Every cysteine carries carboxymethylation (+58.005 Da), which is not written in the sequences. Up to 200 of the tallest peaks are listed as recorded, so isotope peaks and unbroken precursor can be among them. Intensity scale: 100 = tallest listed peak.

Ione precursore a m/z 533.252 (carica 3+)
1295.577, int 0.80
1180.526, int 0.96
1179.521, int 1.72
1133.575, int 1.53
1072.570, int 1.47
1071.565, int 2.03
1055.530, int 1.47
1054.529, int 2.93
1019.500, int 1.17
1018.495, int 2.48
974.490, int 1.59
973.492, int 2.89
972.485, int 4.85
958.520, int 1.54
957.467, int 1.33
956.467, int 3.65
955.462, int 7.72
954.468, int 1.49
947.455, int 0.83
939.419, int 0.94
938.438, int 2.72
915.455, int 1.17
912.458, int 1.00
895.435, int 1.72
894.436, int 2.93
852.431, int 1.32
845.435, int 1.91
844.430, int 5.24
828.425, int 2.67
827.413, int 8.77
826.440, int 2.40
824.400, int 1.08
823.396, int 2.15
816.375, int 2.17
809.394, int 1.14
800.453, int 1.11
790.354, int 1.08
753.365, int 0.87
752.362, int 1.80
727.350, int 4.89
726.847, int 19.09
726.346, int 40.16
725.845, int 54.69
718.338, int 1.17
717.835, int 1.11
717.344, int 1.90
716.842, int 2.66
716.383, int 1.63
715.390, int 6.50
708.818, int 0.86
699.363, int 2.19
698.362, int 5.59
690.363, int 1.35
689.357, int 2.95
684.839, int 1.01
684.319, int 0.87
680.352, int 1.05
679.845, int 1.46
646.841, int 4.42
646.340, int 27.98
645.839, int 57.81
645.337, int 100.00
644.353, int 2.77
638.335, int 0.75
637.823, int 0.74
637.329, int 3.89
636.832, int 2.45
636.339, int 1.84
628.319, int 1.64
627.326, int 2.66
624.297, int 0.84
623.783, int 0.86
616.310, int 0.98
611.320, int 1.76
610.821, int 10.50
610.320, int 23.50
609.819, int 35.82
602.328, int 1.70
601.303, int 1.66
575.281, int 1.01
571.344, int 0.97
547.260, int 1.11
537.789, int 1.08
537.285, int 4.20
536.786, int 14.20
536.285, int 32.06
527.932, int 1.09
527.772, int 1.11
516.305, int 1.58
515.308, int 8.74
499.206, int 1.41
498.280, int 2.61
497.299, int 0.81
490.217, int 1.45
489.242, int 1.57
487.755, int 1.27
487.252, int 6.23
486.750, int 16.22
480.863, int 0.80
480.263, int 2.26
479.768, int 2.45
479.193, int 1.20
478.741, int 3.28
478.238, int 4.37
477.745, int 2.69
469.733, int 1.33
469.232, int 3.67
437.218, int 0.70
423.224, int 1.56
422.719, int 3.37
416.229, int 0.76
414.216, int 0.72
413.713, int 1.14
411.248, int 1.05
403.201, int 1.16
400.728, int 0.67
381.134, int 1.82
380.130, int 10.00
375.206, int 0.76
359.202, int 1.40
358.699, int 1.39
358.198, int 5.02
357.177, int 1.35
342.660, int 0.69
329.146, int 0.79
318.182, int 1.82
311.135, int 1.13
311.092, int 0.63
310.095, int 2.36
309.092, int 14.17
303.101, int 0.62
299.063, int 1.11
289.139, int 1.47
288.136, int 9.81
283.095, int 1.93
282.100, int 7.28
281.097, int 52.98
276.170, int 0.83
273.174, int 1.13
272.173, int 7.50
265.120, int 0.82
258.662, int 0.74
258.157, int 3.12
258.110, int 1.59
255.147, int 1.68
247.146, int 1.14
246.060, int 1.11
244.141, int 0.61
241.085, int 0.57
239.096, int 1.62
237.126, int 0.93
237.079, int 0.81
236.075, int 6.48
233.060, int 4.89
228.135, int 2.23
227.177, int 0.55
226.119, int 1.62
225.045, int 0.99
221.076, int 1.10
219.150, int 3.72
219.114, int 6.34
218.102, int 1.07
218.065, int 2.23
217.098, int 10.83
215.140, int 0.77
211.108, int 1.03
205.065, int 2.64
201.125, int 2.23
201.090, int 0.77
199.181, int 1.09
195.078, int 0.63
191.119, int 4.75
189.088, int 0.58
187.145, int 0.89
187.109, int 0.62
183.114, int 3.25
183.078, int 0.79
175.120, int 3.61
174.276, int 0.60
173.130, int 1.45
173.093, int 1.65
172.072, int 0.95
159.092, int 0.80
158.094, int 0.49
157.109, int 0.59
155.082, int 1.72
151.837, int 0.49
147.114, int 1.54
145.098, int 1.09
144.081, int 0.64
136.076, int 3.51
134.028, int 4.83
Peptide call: FCAFVQEAESRPR (near certain)
Modifications: only the fixed ones
Theoretical neutral mass: 1596.7355 Da
Share of listed intensity explained: 80%
Cleavages seen: 11 of 12
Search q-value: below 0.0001
Taxon: Mus musculus
Measured neutral mass: 1596.734 Da
Peak identities: 175.120 -> y1 | 272.173 -> y2 | 515.308 -> y4 | 258.157 -> y4++ | 644.353 -> y5 | 715.390 -> y6 | 358.198 -> y6++ | 844.430 -> y7 | 422.719 -> y7++ | 972.485 -> y8 | 486.750 -> y8++ | 1071.565 -> y9 | 536.285 -> y9++ | 609.819 -> y10++ | 645.337 -> y11++ | 725.845 -> y12++ | 309.092 -> b2 | 380.130 -> b3 | 157.109 -> y1-H2O | 158.094 -> y1-NH3 | 255.147 -> y2-NH3 | 411.248 -> y3-NH3 | 497.299 -> y4-H2O | 498.280 -> y4-NH3 | 627.326 -> y5-NH3 | 698.362 -> y6-NH3 | 827.413 -> y7-NH3 | 413.713 -> y7-H2O++ | 955.462 -> y8-NH3 | 477.745 -> y8-H2O++ | 478.238 -> y8-NH3++ | 1054.529 -> y9-NH3 | 527.772 -> y9-NH3++ | 601.303 -> y10-NH3++ | 716.842 -> y12-H2O++ | 281.097 -> a2 | 173.093 -> int. EA-CO | 183.078 -> int. EA-H2O | 191.119 -> int. AF-CO | 201.090 -> int. EA | 205.065 -> int. CA-CO | 219.114 -> int. AF | 219.150 -> int. FV-CO | 228.135 -> int. VQ | 233.060 -> int. CA | 244.141 -> int. SR | 247.146 -> int. FV | 258.110 -> int. QE | 311.135 -> int. QEA-H2O | 318.182 -> int. AFV | 329.146 -> int. QEA | 357.177 -> int. VQE | 375.206 -> int. FVQ | 258.662 -> y4++ M+1 | 273.174 -> y2 M+1 | 282.100 -> a2 M+1 | 310.095 -> b2 M+1 | 358.699 -> y6++ M+1 | 381.134 -> b3 M+1 | 414.216 -> y7-H2O++ M+1 | 423.224 -> y7++ M+1 | 478.741 -> y8-NH3++ M+1 | 487.252 -> y8++ M+1 | 487.755 -> y8++ M+2 | 536.786 -> y9++ M+1 | 537.285 -> y9++ M+2 | 537.789 -> y9++ M+3 | 610.320 -> y10++ M+1 | 610.821 -> y10++ M+2 | 611.320 -> y10++ M+3 | 645.839 -> y11++ M+1 | 646.340 -> y11++ M+2 | 646.841 -> y11++ M+3 | 699.363 -> y6-NH3 M+1 | 717.344 -> y12-H2O++ M+1 | 726.346 -> y12++ M+1 | 726.847 -> y12++ M+2 | 727.350 -> y12++ M+3 | 845.435 -> y7 M+1 | 956.467 -> y8-NH3 M+1 | 957.467 -> y8-NH3 M+2 | 973.492 -> y8 M+1 | 974.490 -> y8 M+2 | 1055.530 -> y9-NH3 M+1 | 1072.570 -> y9 M+1

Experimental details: The sample was sourced from Mus musculus. Experimental condition: material: CD4+ T cells. The proteins were cleaved with trypsin. Acquisition instrument: Orbitrap Fusion.